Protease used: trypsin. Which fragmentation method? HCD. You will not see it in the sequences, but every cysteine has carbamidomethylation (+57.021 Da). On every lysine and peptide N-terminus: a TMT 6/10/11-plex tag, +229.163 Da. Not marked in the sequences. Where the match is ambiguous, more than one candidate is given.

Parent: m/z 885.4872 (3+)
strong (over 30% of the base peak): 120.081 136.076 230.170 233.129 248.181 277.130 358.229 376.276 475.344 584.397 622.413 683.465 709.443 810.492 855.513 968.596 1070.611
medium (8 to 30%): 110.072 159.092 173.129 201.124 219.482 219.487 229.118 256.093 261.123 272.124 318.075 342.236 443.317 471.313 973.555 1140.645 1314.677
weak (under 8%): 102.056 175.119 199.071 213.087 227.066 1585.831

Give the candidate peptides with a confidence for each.
1) QILVGDIGDTVEDPYTSFVK | 0.99

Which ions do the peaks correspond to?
[(102.056, "imm. E"), (120.081, "imm. F"), (136.076, "imm. Y"), (173.129, "int. TV-CO"), (201.124, "int. TV"), (213.087, "int. DP"), (229.118, "int. DI"), (230.170, "intact tag"), (233.129, "int. PY-CO"), (261.123, "int. PY"), (272.124, "int. VGD"), (358.229, "b1"), (376.276, "y1"), (443.317, "a2"), (471.313, "b2"), (475.344, "y2"), (584.397, "b3"), (622.413, "y3"), (683.465, "b4"), (709.443, "y4"), (810.492, "y5"), (855.513, "b6"), (968.596, "b7"), (973.555, "y6"), (1070.611, "y7"), (1140.645, "b9"), (1314.677, "y9")]

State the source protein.
Cofilin-2 (CFL2, Q9Y281), residues 54 to 73.

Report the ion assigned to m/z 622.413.
Identity of m/z 622.413: y3 - the last 3 residues (FVK), charge 1+.